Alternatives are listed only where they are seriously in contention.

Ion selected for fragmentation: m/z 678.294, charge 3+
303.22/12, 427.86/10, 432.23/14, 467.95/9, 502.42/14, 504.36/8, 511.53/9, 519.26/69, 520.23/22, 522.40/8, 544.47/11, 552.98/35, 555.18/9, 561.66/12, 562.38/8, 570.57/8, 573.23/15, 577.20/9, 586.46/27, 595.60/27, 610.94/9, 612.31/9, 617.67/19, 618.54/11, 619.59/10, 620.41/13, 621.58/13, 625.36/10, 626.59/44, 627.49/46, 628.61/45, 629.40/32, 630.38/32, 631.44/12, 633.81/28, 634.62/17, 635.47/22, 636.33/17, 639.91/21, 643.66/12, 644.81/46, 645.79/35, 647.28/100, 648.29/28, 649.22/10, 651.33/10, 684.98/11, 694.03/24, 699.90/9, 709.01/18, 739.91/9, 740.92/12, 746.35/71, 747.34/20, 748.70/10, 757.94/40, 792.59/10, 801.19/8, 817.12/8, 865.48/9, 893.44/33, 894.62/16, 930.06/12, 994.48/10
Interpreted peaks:
303.22  y2
427.86  b8-H3PO4++
432.23  y3
519.26  y4
647.28  y5
648.29  y5 13C
694.03  b12++
709.01  b13-H3PO4++
740.92  y13++
746.35  y6
747.34  y6 13C
757.94  b13++
801.19  b14++
893.44  y7
894.62  y7 13C
930.06  b16++
994.48  y8
Putative IDs:
1. NDS(ph)RPSQSSTFVQSEQR	probable
2. NDSRPSQS(ph)STFVQSEQR	outside chance
3. NDSRPS(ph)QSSTFVQSEQR	outside chance
Mods: phosphorylation on S3
Formula: C78H126N27O35P
Theoretical neutral mass: 2031.8647 Da
Bonds covered: 9 of 16
Order not shown by the fragments: N1-R4, P5-S9

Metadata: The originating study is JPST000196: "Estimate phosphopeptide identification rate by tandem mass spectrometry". The biological source of the sample is Arabidopsis thaliana. Sample details: material: whole cell extract phosphopeptides; treatment: in vitro kinase reaction with SnRK2.6; extract: phosphopeptide enrichment; atp label: 16O4-ATP and 18O4-ATP reactions mixed. Digestion of the proteins employed trypsin. Instrument used: LTQ Orbitrap Velos. Fragment masses are of low resolution, good to about 0.5 m/z.